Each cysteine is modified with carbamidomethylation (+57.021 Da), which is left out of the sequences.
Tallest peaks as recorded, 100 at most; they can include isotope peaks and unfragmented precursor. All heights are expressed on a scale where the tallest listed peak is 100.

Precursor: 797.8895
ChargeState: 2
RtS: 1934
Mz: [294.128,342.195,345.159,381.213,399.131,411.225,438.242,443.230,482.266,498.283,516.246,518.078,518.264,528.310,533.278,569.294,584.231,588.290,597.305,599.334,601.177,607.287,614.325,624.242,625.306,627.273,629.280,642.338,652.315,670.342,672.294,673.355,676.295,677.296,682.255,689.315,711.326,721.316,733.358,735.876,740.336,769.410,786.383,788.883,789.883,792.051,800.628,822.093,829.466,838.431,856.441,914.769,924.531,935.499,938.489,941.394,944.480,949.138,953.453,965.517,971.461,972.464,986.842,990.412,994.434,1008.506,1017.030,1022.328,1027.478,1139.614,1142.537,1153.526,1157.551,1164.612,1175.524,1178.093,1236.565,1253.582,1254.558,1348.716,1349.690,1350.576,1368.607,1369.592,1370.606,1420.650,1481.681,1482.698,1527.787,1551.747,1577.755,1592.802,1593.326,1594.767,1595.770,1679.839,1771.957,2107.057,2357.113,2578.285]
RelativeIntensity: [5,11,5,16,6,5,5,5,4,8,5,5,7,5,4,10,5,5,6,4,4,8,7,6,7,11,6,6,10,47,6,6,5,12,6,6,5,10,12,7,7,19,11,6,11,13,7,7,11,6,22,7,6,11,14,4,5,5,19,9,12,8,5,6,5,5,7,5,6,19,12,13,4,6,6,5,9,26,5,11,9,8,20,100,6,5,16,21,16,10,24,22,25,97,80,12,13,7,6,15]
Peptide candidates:
  LLD[Dehydrated]NWDSVTSTFSK 70%
  LLDNWD[Dehydrated]SVTSTFSK 5%
Same sequence; the site is what is uncertain.
Neutral mass: 1593.764 Da
Peak annotations for the leading candidate: 381.213 y3 | 482.266 y4 | 569.294 y5 | 670.342 y6 | 769.410 y7 | 856.441 y8 | 971.461 y9 | 1157.551 y10 | 1368.607 y12 | 1481.681 y13 | 838.431 y8-H2O | 953.453 y9-H2O | 1253.582 y11-H2O | 1254.558 y11-NH3 | 676.295 y12-NH3(2+) | 607.287 b5-NH3 | 788.883 p-H2O(2+) | 1594.767 p | 972.464 y9+i | 1595.770 p+i

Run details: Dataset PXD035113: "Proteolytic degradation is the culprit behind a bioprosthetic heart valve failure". The specimen is from Homo sapiens. Proteins were subjected to digestion with trypsin. Instrument used: maXis.